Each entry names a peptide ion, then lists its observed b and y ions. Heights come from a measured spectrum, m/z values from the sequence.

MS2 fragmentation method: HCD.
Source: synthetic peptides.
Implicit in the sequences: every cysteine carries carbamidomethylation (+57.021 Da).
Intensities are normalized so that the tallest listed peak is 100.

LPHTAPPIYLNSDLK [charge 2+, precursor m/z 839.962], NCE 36
147.113 / 18 y1
211.144 / 10 b2
260.197 / 21 y2
348.203 / 19 b3
375.224 / 5 y3
449.251 / 7 b4
462.256 / 12 y4
520.288 / 10 b5
576.299 / 16 y5
580.322 / 6 y10++
689.383 / 16 y6
852.446 / 16 y7
965.530 / 4 y8
1062.583 / 16 y9
1159.636 / 100 y10
1230.673 / 13 y11
1331.721 / 6 y12
1468.779 / 4 y13

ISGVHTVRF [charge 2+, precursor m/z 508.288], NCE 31
166.086 / 7 y1
201.123 / 13 b2
258.145 / 13 b3
322.187 / 5 y2
330.185 / 59 y5++
379.719 / 8 y6++
408.230 / 28 y7++
421.256 / 12 y3
425.748 / 8 b8++
451.746 / 100 y8++
494.272 / 9 b5
522.303 / 54 y4
659.362 / 87 y5
758.431 / 8 y6
815.452 / 43 y7
902.484 / 54 y8

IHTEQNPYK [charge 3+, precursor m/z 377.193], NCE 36
147.113 / 35 y1
204.118 / 20 y3++
251.150 / 100 b2
310.176 / 45 y2
352.198 / 22 b3
362.175 / 2 b6++
407.229 / 37 y3
481.241 / 8 b4
521.272 / 2 y4
609.299 / 1 b5

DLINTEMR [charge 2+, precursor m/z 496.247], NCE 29
175.119 / 5 y1
229.118 / 43 b2
306.159 / 14 y2
342.202 / 4 b3
382.192 / 2 y6++
435.202 / 6 y3
536.250 / 23 y4
650.293 / 100 y5
763.377 / 64 y6

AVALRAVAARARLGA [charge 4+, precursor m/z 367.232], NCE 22
147.076 / 1 y2
171.113 / 3 b2
242.150 / 1 b3
256.171 / 1 b5++
371.232 / 1 y11+++
393.241 / 1 y8++
402.923 / 1 b12+++
408.926 / 5 y12+++
412.261 / 1 b9++
432.605 / 100 y13+++
442.775 / 1 y9++
465.628 / 21 y14+++
478.293 / 1 y10++
511.335 / 1 b5
582.372 / 1 b6

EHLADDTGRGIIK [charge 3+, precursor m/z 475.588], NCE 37
147.113 / 61 y1
260.197 / 17 y2
267.109 / 100 b2
372.740 / 22 y7++
380.193 / 34 b3
430.253 / 10 y8++
430.302 / 2 y4
451.230 / 3 b4
487.767 / 9 y9++
523.285 / 25 y10++
526.741 / 7 b10++
566.257 / 3 b5
579.828 / 16 y11++
583.283 / 3 b11++
643.425 / 10 y6
681.284 / 3 b6
744.473 / 21 y7
859.500 / 13 y8
974.527 / 24 y9
1045.564 / 15 y10
1052.476 / 2 b10
1158.648 / 1 y11

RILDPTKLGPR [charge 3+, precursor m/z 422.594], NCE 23
175.119 / 1 y1
272.172 / 1 y2
285.690 / 4 y5++
329.193 / 9 y3
336.214 / 1 y6++
348.706 / 1 b6++
384.740 / 100 y7++
412.753 / 1 b7++
442.277 / 15 y4
469.295 / 3 b8++
498.303 / 70 b4
570.372 / 6 y5
595.356 / 1 b5
671.420 / 4 y6
696.404 / 11 b6
824.499 / 1 b7

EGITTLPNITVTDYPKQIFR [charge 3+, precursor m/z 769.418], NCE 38
175.119 / 20 y1
187.071 / 55 b2
300.155 / 27 b3
322.187 / 13 y2
394.742 / 6 y6++
401.203 / 8 b4
435.271 / 12 y3
476.274 / 7 y7++
502.251 / 5 b5
533.788 / 1 y8++
563.330 / 14 y4
584.311 / 10 y9++
633.846 / 6 y10++
684.370 / 13 y11++
691.425 / 6 y5
740.912 / 8 y12++
788.478 / 64 y6
797.933 / 4 y13++
846.459 / 25 y14++
903.001 / 1 y15++
951.541 / 100 y7
1066.567 / 28 b19++
1066.568 / 28 y8
1167.616 / 80 y9
1266.684 / 40 y10
1367.732 / 68 y11
1480.816 / 13 y12
1594.859 / 7 y13
1691.911 / 7 y14

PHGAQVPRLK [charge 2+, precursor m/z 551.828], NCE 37
147.113 / 15 y1
235.119 / 59 b2
292.140 / 6 b3
363.178 / 2 b4
478.775 / 2 b9++
491.236 / 4 b5
503.301 / 47 y9++
513.351 / 19 y4
612.419 / 9 y5
811.515 / 17 y7
868.536 / 100 y8
1005.595 / 5 y9

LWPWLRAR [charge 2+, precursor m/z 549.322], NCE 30
175.119 / 11 y1
300.171 / 14 b2
399.740 / 100 y6++
492.780 / 19 y7++
701.421 / 3 y5
798.473 / 43 y6
923.525 / 2 b7

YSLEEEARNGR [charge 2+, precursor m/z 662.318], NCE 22
175.119 / 19 y1
232.140 / 18 y2
287.164 / 20 y5++
346.183 / 31 y3
351.686 / 26 y6++
416.207 / 100 y7++
537.270 / 23 y9++
573.322 / 42 y5
580.786 / 20 y10++
751.314 / 23 b6
1149.517 / 14 b10

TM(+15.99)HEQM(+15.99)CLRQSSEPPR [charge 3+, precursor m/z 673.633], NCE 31
175.119 / 24 y1
249.090 / 28 b2
369.224 / 83 y3
386.149 / 17 b3
515.192 / 14 b4
615.306 / 12 y10++
672.331 / 10 y6
688.824 / 18 y11++
752.853 / 53 y12++
800.390 / 13 y7
817.375 / 79 y13++
825.837 / 13 b13++
885.904 / 100 y14++
950.316 / 8 b7

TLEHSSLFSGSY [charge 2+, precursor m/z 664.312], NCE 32
182.081 / 100 y1
215.139 / 7 b2
269.113 / 60 y2
326.135 / 8 y3
344.182 / 1 b3
384.698 / 1 b7++
413.167 / 8 y4
458.232 / 2 b8++
481.241 / 17 b4
501.748 / 2 b9++
530.259 / 3 b10++
560.235 / 4 y5
568.273 / 19 b5
573.775 / 1 b11++
655.305 / 29 b6
673.319 / 1 y6
768.389 / 47 b7
915.457 / 30 b8
1002.489 / 10 b9
1059.510 / 11 b10
1113.485 / 1 y10
1146.543 / 6 b11